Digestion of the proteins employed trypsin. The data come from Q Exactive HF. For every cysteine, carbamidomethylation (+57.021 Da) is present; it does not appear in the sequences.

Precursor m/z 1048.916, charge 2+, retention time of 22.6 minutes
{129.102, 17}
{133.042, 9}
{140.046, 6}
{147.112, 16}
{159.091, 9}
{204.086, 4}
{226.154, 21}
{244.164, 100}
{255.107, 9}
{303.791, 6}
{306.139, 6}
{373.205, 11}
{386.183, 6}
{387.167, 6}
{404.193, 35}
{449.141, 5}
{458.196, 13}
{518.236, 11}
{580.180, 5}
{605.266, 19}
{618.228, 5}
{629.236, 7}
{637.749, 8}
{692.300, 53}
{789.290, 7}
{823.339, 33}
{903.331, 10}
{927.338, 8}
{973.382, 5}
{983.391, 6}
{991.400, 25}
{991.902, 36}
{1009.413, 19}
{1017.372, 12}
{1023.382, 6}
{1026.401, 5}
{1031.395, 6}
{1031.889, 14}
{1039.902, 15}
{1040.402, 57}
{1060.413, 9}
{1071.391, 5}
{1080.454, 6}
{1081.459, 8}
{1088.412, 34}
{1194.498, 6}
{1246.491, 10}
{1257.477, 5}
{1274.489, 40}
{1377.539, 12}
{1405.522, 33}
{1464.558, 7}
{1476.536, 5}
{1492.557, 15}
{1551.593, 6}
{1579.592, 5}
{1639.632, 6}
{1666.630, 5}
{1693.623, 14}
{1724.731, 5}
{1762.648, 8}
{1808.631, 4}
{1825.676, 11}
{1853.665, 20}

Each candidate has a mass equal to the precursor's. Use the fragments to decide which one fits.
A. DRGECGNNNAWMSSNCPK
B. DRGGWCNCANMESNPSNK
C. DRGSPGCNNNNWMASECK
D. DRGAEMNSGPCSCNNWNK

A, DRGECGNNNAWMSSNCPK. How many b and y ions does each candidate match? 26 for A, 4 for B, 3 for C and 3 for D.

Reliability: 99%
Interpreted peaks:
- 244.164: y2
- 1040.402: prec-NH3 2+
- 692.300: y6
- 1274.489: b11
- 991.902: y17 2+ isotope
- 404.193: y3
- 1088.412: b10
- 823.339: y7
- 1405.522: b12
- 991.400: y17 2+
- 226.154: y2-H2O
- 1853.665: b16
- 1009.413: y8
- 605.266: y5
- 129.102: y1-H2O
- 147.112: y1
- 1039.902: prec-H2O 2+
- 1492.557: b13
- 1693.623: b15
- 458.196: b4
- 1377.539: a12
- 1017.372: b9
- 518.236: y4
- 1825.676: a16
- 1246.491: a11
- 903.331: b8
- 1060.413: a10
- 133.042: Imm-C(cam)
- 159.091: Imm-W
- 255.107: b2-NH3
- 637.749: b11 2+
- 927.338: b16 2+
- 1081.459: y9 isotope
- 789.290: b7
- 1464.558: a13
- 629.236: b11-NH3 2+
- 386.183: y3-H2O
- 1194.498: y10
- 1080.454: y9
- 387.167: y3-NH3
- 1551.593: a14
- 1639.632: y14
- 1579.592: b14
- 1071.391: b10-NH3
- 618.228: b5
- 449.141: internal-SSNC